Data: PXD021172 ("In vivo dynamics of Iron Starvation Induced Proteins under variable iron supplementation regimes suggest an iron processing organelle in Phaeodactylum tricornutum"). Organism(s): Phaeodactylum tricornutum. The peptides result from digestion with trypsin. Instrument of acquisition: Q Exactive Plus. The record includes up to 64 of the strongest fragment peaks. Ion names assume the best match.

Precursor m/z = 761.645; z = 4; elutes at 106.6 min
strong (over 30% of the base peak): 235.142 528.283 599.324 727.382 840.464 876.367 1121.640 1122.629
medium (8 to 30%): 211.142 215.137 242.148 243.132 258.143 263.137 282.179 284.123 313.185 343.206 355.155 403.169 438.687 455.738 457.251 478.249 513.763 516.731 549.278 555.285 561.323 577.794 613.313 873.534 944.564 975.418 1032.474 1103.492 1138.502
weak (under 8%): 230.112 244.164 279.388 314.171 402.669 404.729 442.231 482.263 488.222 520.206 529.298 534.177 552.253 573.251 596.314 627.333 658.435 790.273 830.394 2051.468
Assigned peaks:
343.206 y3 +PAR
457.251 y4 +N
528.283 y5 +A
599.324 y6 +A
727.382 y7 +Q
840.464 y8 +L
1121.640 y11 +PAI
561.323 y11++
263.137 b2 +YV
1138.502 b11
235.142 a2
211.142 int(LP)
215.137 int(IE-CO)
230.112 int(AAS)
242.148 int(LQ)
243.132 int(IE)
282.179 int(LPA)
284.123 int(PDA)
313.185 int(LQA)
314.171 int(AIE)
Peptide call: YVPDAASAEYAVGAIEAMLPAILQAANPAR
Probability correct: 0.90
Modified residues: none
Molecular formula: C136H215N35O42S
Monoisotopic mass: 3042.5485 Da
Cleavages seen: 9 of 29
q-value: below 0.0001
Taxon: Phaeodactylum tricornutum